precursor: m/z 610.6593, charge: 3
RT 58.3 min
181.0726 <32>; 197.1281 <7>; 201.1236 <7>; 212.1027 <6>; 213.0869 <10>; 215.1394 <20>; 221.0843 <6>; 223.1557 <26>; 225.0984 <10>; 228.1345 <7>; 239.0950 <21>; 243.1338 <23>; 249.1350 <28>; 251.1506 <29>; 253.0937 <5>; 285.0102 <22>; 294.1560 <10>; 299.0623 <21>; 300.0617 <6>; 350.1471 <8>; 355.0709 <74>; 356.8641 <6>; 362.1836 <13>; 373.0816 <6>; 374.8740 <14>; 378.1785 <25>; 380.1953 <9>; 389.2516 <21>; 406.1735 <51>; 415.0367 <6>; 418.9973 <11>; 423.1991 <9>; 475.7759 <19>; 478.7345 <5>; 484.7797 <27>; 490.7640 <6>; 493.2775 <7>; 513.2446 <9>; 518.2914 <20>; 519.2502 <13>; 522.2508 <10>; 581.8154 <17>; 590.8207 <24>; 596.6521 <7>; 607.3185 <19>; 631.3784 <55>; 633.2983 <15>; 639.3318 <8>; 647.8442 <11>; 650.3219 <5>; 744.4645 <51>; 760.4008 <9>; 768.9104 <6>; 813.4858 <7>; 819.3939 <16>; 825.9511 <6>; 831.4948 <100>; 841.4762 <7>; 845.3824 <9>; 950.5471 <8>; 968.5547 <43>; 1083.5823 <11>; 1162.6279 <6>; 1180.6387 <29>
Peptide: [Carbamyl]-HLEINPDHSIIETLR
Estimated confidence: favoured, 80%
Lower-ranked matches: other (outside chance, 20%)
Fragment matches:
* 389.25 = y3
* 518.29 = y4
* 631.38 = y5
* 744.46 = y6
* 831.49 = y7
* 968.55 = y8
* 484.78 = y8²⁺
* 1083.58 = y9
* 1180.64 = y10
* 590.82 = y10²⁺
* 647.84 = y11²⁺
* 768.91 = y13²⁺
* 181.07 = b1
* 294.16 = b2
* 423.20 = b3
* 212.10 = b3²⁺
* 650.32 = b5
* 813.49 = y7-H2O
* 950.55 = y8-H2O
* 475.78 = y8-H2O²⁺
* 1162.63 = y10-H2O
* 581.82 = y10-H2O²⁺
* 639.33 = y11-NH3²⁺
* 760.40 = y13-NH3²⁺
* 633.30 = b5-NH3
* 845.38 = b7-NH3
* 197.13 = int. TL-H2O
* 201.12 = int. SI
* 213.09 = int. PD
* 215.14 = int. TL
* 225.10 = int. HS
* 228.13 = int. IN
* 243.13 = int. LE
* 253.09 = int. DH
* 350.15 = int. PDH

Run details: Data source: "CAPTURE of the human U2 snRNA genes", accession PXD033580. The origin of the sample is Homo sapiens. Sample details: strain: HEK293 stably expressing dCas9BAP and BirA; material: crosslinked chromatin; treatment: no guide (dCas9 alone); extract: streptavidin pull-down of biotinylated dCas9 (CAPTURE). Protease used: trypsin. Tandem mass spectra were obtained on Q Exactive by means of HCD fragmentation.